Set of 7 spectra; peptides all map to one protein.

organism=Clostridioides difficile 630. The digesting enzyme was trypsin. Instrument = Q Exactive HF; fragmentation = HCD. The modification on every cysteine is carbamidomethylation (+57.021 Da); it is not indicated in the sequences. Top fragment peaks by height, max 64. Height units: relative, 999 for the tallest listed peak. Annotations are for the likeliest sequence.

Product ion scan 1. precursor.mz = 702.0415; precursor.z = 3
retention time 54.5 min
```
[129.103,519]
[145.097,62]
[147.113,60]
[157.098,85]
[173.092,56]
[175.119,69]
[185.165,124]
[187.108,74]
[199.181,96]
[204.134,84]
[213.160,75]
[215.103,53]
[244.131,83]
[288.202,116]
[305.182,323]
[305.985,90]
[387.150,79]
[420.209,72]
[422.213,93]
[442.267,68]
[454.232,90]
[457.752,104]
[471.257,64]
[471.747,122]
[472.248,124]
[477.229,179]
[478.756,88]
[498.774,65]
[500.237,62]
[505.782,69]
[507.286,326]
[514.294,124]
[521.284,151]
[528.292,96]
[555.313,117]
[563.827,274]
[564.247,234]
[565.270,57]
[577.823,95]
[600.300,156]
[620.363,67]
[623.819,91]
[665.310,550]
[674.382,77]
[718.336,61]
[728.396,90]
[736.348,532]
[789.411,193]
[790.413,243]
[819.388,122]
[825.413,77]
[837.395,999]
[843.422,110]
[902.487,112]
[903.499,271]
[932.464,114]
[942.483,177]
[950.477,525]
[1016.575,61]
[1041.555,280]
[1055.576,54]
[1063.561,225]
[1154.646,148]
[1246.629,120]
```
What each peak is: 129.103 (y1-H2O); 145.097 (internal TA-CO); 147.113 (y1); 173.092 (internal TA); 185.165 (internal VI-CO); 187.108 (y2-NH3); 204.134 (y2); 213.160 (internal VI); 215.103 (internal DV); 244.131 (b2); 305.182 (y3); 420.209 (y4); 422.213 (b7^2+); 442.267 (internal KDVV); 454.232 (b4-NH3); 471.257 (b4); 471.747 (b8^2+); 472.248 (b8^2+ 13C); 477.229 (y5); 521.284 (b9^2+); 577.823 (b10^2+); 600.300 (b5); 665.310 (y7); 718.336 (y8-H2O); 728.396 (b6); 736.348 (y8); 819.388 (y9-H2O); 825.413 (b7-H2O); 837.395 (y9); 843.422 (b7); 932.464 (y10-H2O); 942.483 (b8); 950.477 (y10); 1041.555 (b9); 1063.561 (y11); 1154.646 (b10)
What it could be:
1. KDNLEKDVVILTATSGDTGK | very strong

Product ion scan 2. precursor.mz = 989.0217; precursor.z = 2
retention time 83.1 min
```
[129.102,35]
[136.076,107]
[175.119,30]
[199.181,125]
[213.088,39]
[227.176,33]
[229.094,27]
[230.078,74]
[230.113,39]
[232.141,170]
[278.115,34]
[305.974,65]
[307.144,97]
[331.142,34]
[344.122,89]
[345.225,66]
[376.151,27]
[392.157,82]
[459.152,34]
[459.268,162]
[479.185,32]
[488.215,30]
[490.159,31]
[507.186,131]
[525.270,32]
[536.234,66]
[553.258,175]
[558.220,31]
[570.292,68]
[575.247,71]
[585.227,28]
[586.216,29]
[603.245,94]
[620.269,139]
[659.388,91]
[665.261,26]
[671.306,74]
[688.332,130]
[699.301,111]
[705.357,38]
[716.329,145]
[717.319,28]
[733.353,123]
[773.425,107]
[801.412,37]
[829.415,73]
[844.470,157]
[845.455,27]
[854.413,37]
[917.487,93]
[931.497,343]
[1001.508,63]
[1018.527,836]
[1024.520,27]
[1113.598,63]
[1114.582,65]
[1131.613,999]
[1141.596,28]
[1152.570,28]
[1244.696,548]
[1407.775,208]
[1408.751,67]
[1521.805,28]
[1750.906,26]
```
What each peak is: 136.076 (imm. Y); 175.119 (y1); 199.181 (a2); 227.176 (b2); 229.094 (internal NN); 230.078 (internal DN); 232.141 (y2); 278.115 (internal NY); 344.122 (internal DNN); 345.225 (y3); 392.157 (internal NNY); 459.268 (y4); 507.186 (internal DNNY); 553.258 (b5-NH3); 570.292 (b5); 659.388 (y6); 705.357 (a6); 716.329 (b6-NH3); 733.353 (b6); 773.425 (y7); 829.415 (b7-NH3); 844.470 (y8); 931.497 (y9); 1001.508 (y10-NH3); 1018.527 (y10); 1113.598 (y11-H2O); 1114.582 (y11-NH3); 1131.613 (y11); 1244.696 (y12); 1407.775 (y13); 1521.805 (y14)
What it could be:
1. LLDNNYILSSANSINIGR | very strong

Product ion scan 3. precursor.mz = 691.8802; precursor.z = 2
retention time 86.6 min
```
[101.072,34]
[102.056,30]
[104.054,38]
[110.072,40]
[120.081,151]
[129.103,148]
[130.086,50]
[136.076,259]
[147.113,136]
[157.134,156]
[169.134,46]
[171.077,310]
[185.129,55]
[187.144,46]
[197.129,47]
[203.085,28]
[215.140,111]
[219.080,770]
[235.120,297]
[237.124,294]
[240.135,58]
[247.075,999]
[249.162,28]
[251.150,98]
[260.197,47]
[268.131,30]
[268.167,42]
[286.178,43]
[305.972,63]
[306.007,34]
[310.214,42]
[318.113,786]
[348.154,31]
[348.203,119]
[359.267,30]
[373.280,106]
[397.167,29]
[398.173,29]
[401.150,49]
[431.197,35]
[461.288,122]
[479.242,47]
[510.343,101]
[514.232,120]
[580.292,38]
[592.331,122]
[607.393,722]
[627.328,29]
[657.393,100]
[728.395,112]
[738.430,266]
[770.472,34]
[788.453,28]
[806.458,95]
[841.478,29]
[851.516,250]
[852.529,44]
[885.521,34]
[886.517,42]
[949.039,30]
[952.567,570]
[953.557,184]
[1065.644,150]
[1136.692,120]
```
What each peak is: 104.054 (imm. M); 110.072 (imm. H); 129.103 (y1-H2O); 130.086 (y1-NH3); 147.113 (y1); 157.134 (internal AL-CO); 185.129 (internal AL); 187.144 (internal LT-CO); 197.129 (internal LT-H2O); 203.085 (internal MA); 215.140 (internal LT); 219.080 (a2); 235.120 (internal PH); 247.075 (b2); 251.150 (internal HL); 260.197 (y2); 268.167 (internal ALT-H2O); 286.178 (internal ALT); 318.113 (b3); 348.203 (internal PHL); 373.280 (y3); 431.197 (b4); 461.288 (internal PHLL); 479.242 (internal IMPH); 510.343 (y4); 514.232 (b5-H2O); 607.393 (y5); 738.430 (y6); 851.516 (y7); 952.567 (y8); 1065.644 (y9); 1136.692 (y10)
What it could be:
1. DMALTIMPHLLK | very strong

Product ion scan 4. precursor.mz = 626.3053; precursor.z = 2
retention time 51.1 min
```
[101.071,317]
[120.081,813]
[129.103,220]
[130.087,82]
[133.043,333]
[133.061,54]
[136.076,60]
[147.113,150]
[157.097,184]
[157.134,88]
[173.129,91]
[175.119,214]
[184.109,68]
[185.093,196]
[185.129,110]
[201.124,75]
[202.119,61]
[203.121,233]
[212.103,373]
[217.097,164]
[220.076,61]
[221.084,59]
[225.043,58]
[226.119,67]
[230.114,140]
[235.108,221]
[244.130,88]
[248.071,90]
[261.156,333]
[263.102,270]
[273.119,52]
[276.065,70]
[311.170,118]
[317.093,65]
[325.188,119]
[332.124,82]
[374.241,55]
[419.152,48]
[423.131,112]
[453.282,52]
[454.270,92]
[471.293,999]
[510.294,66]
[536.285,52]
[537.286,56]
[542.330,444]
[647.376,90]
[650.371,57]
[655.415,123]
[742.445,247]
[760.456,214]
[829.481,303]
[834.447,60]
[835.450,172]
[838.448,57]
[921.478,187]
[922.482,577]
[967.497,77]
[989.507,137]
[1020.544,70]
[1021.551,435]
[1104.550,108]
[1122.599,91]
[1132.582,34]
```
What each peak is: 120.081 (imm. F); 129.103 (y1-H2O); 130.087 (y1-NH3); 133.043 (imm. C(cam)); 147.113 (y1); 157.134 (internal IA-CO); 173.129 (internal SI-CO); 185.129 (internal IA); 201.124 (internal SI); 220.076 (internal CS-CO); 235.108 (a2); 244.130 (y2-NH3); 248.071 (internal CS); 261.156 (y2); 263.102 (b2); 276.065 (internal DC); 325.188 (internal PLN); 374.241 (y3); 423.131 (b3); 453.282 (y4-H2O); 454.270 (y4-NH3); 471.293 (y4); 542.330 (y5); 655.415 (y6); 742.445 (y7); 829.481 (y8); 989.507 (y9); 1104.550 (y10)
What it could be:
1. FDCSSIAPLNK | very strong

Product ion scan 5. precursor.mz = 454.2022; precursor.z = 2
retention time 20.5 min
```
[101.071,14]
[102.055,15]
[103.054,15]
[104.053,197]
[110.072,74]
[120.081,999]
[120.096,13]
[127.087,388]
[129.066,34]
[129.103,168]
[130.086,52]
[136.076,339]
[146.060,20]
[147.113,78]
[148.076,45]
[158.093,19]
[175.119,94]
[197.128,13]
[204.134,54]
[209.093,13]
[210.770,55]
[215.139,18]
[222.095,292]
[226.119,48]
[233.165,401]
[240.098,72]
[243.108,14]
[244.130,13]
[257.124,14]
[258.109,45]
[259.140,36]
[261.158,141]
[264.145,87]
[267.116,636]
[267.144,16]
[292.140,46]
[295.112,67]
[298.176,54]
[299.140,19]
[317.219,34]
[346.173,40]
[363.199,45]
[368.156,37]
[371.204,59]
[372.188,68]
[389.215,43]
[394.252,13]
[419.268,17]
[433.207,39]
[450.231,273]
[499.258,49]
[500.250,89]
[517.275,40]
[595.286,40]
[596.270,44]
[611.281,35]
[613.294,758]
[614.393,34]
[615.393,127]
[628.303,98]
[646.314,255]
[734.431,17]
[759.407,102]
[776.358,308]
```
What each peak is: 104.053 (imm. M); 136.076 (imm. Y); 158.093 (y1-NH3); 175.119 (y1); 259.140 (y2-NH3); 267.116 (a2); 295.112 (b2); 346.173 (y3-NH3); 363.199 (y3); 433.207 (y4-NH3); 450.231 (y4); 595.286 (y5-H2O); 596.270 (y5-NH3); 613.294 (y5); 776.358 (y6)
What it could be:
1. MYYSSTR | very strong

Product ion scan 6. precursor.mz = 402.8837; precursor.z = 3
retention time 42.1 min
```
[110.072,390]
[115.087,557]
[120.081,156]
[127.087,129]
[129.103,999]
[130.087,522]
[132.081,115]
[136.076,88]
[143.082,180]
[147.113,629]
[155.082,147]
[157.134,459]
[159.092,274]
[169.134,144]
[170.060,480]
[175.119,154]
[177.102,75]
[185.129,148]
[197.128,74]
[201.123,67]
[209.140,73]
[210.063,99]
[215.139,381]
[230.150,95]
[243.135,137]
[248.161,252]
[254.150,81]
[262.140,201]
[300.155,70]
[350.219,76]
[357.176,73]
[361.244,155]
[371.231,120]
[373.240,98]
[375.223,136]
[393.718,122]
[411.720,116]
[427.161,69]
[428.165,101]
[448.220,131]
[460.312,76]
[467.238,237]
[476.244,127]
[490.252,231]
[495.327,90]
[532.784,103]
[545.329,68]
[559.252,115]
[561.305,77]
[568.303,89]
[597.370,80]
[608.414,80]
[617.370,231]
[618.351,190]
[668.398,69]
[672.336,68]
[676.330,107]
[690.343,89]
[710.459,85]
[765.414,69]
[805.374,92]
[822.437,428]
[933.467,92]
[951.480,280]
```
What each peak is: 115.087 (a2); 120.081 (imm. F); 129.103 (y1-H2O); 130.087 (y1-NH3); 143.082 (b2); 147.113 (y1); 262.140 (y2); 300.155 (internal LEG); 375.223 (y3); 411.720 (y7^2+); 448.220 (internal GFKD); 467.238 (y8-H2O^2+); 476.244 (y8^2+); 490.252 (y4); 532.784 (y9^2+); 568.303 (y10^2+); 618.351 (y5); 765.414 (y6); 822.437 (y7); 933.467 (y8-H2O); 951.480 (y8)
What it could be:
1. AALEGFKDIDK | very strong

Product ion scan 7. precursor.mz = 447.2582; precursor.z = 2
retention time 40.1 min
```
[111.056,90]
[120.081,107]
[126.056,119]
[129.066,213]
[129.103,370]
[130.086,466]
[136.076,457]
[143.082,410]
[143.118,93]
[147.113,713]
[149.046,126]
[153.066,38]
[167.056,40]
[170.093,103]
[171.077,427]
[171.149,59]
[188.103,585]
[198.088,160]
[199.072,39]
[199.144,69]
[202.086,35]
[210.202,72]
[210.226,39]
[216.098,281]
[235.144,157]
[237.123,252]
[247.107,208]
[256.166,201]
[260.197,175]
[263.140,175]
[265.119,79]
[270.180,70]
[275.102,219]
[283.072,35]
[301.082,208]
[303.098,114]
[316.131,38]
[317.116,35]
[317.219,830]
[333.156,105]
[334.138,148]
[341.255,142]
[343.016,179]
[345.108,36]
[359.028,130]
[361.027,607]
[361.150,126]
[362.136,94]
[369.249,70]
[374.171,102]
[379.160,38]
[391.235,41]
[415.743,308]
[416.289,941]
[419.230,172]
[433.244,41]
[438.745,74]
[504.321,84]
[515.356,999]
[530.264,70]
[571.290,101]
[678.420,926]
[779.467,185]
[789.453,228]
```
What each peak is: 129.103 (y1-H2O); 130.086 (y1-NH3); 136.076 (imm. Y); 147.113 (y1); 171.149 (internal VV-CO); 188.103 (a2); 198.088 (b2-H2O); 199.072 (b2-NH3); 199.144 (internal VV); 216.098 (b2); 235.144 (internal YV-CO); 237.123 (internal TY-CO); 247.107 (internal TY-H2O); 256.166 (internal VVG); 260.197 (y2); 263.140 (internal YV); 265.119 (internal TY); 270.180 (internal VGI); 317.219 (y3); 361.150 (b3-H2O); 362.136 (b3-NH3); 369.249 (internal VVGI); 379.160 (b3); 416.289 (y4); 419.230 (internal YVVG); 438.745 (prec-NH3^2+); 515.356 (y5); 678.420 (y6); 779.467 (y7)
What it could be:
1. NTYVVGIK | very strong

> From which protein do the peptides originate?
Threonine synthase (thrC, Q185Q9).

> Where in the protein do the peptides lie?
MYYSSTR (1-7), FDCSSIAPLNK (82-92), DMALTIMPHLLK (111-122), KDNLEKDVVILTATSGDTGK (127-146), AALEGFKDIDK (147-157), NTYVVGIK (184-191), LLDNNYILSSANSINIGR (214-231).

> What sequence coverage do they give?
87 of 493 residues; coverage 18%.